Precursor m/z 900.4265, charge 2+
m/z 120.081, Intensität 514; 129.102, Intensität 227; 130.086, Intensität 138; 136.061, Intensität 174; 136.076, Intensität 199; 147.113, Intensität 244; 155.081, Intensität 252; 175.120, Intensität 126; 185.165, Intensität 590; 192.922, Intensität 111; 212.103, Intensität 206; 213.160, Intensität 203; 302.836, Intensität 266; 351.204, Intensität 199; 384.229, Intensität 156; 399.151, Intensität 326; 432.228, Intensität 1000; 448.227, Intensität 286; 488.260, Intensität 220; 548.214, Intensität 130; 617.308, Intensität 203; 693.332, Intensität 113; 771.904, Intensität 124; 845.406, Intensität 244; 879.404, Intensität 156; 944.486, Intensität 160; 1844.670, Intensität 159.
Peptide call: NPGEDITEVVEEHFGK - good
Calculated mass: 1798.8374 Da | Mass error: +0.6 ppm | Backbone bonds with an ion: 7 of 15 | Protein match: Serine transporter (sdaC, B4ET11) | Location: 83-98 | Organism: Proteus mirabilis | Observed mass: 1798.838 Da | Order not fixed by the main ion series: N1-P2, G3-E8, V10-E11, F14-G15
Peak labels:
| m/z | ion |
|---|---|
| 120.081 | immonium F |
| 399.151 | internal-PGED |
| 147.113 | y1 |
| 845.406 | y7 |
| 129.102 | y1-H2O |
| 488.260 | y4 |
| 212.103 | b2 |
| 617.308 | y5 |
| 351.204 | y3 |
| 944.486 | y8 |
| 130.086 | y1-NH3 |
| 693.332 | y12-NH3++ |

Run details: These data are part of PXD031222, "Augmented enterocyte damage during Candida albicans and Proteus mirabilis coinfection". Organisms in this study: Candida albicans and Proteus mirabilis HI4320. Proteins were proteolysed with trypsin. Mass spectrometer: Q Exactive HF.